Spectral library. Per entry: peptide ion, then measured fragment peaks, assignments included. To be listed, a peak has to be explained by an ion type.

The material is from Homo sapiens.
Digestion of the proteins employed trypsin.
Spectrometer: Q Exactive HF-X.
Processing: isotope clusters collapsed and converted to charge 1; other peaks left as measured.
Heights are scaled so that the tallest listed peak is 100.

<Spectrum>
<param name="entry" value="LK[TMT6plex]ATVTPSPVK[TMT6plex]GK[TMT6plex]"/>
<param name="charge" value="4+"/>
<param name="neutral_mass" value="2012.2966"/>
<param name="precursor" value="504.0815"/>
<mz>230.171 376.277 433.298 471.350 542.388 625.426 643.436 790.557 986.679 1073.711 1170.764 1271.813</mz>
<y>78 14 12 23 12 15 18 27 100 38 85 18</y>
<annotation>"intact tag" "y1" "y2" "b2" "b3" "b4-H2O" "b4" "y3" "y5" "y6" "y7" "y8"</annotation>
</Spectrum>
Match probability: 99%